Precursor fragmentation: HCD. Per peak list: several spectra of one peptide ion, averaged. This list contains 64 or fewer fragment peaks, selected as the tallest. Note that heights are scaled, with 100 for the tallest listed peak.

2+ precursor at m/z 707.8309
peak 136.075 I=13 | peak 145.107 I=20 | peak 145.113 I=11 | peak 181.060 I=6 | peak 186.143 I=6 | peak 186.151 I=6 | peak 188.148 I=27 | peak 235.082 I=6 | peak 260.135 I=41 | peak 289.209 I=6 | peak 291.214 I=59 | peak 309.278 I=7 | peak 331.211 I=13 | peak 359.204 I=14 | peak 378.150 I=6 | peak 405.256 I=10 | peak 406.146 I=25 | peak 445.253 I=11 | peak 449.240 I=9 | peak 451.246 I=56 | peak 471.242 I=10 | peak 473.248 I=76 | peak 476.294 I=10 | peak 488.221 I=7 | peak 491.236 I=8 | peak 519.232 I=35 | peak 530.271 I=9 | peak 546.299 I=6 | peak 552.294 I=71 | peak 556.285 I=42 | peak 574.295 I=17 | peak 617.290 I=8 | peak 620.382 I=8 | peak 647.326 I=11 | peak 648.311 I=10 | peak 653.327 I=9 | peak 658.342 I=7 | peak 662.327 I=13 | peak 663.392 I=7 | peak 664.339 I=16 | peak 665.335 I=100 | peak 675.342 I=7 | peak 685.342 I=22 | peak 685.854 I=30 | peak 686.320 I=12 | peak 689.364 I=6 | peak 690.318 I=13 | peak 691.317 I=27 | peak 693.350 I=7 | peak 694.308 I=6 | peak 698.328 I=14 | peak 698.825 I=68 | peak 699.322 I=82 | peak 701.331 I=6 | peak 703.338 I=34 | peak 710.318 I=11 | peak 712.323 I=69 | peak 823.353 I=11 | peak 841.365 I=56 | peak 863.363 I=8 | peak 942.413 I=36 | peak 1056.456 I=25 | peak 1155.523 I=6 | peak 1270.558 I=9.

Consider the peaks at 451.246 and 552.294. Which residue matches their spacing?
They sit 101.048 apart, and that matches threonine (T) (residue mass 101.048).

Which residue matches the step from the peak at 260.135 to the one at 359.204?
Difference 99.069, in line with valine (V) (residue mass 99.068).

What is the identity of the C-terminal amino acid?
Lysine, symbol K.

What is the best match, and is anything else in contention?
* [iTRAQ4plex]-DVNTEC[Carbamidomethyl]TC[Carbamidomethyl]K[iTRAQ4plex] 99%

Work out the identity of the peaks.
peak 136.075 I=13 [n/a] | peak 145.107 I=20 [tag ion] | peak 145.113 I=11 [n/a] | peak 181.060 I=6 [n/a] | peak 186.143 I=6 [n/a] | peak 186.151 I=6 [n/a] | peak 188.148 I=27 [n/a] | peak 235.082 I=6 [n/a] | peak 260.135 I=41 [b(1)] | peak 289.209 I=6 [n/a] | peak 291.214 I=59 [y(1)] | peak 309.278 I=7 [n/a] | peak 331.211 I=13 [a(2)] | peak 359.204 I=14 [b(2)] | peak 378.150 I=6 [n/a] | peak 405.256 I=10 [n/a] | peak 406.146 I=25 [n/a] | peak 445.253 I=11 [a(3)] | peak 449.240 I=9 [n/a] | peak 451.246 I=56 [y(2)] | peak 471.242 I=10 [n/a] | peak 473.248 I=76 [b(3)] | peak 476.294 I=10 [n/a] | peak 488.221 I=7 [n/a] | peak 491.236 I=8 [n/a] | peak 519.232 I=35 [n/a] | peak 530.271 I=9 [n/a] | peak 546.299 I=6 [a(4)] | peak 552.294 I=71 [y(3)] | peak 556.285 I=42 [b(4)-H2O] | peak 574.295 I=17 [b(4)] | peak 617.290 I=8 [n/a] | peak 620.382 I=8 [n/a] | peak 647.326 I=11 [n/a] | peak 648.311 I=10 [n/a] | peak 653.327 I=9 [n/a] | peak 658.342 I=7 [n/a] | peak 662.327 I=13 [n/a] | peak 663.392 I=7 [n/a] | peak 664.339 I=16 [n/a] | peak 665.335 I=100 [n/a] | peak 675.342 I=7 [a(5)] | peak 685.342 I=22 [n/a] | peak 685.854 I=30 [n/a] | peak 686.320 I=12 [n/a] | peak 689.364 I=6 [n/a] | peak 690.318 I=13 [n/a] | peak 691.317 I=27 [n/a] | peak 693.350 I=7 [n/a] | peak 694.308 I=6 [y(4)-H2O] | peak 698.328 I=14 [n/a] | peak 698.825 I=68 [precursor-H2O^2+] | peak 699.322 I=82 [precursor-NH3^2+] | peak 701.331 I=6 [n/a] | peak 703.338 I=34 [b(5)] | peak 710.318 I=11 [n/a] | peak 712.323 I=69 [y(4)] | peak 823.353 I=11 [y(5)-H2O] | peak 841.365 I=56 [y(5)] | peak 863.363 I=8 [b(6)] | peak 942.413 I=36 [y(6)] | peak 1056.456 I=25 [y(7)] | peak 1155.523 I=6 [y(8)] | peak 1270.558 I=9 [n/a].

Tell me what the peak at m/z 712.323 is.
The peak at m/z 712.323 comes from y(4), that is, the last 4 residues (CTCK), charge 1+.

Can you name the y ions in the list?
y1, y2, y3, y4, y5, y6, y7 and y8.

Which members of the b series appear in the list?
b1, b2, b3, b4, b5 and b6.

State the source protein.
Gametocyte surface protein P45/48 (PF45/48, Q8I6T1), residues 268 to 276.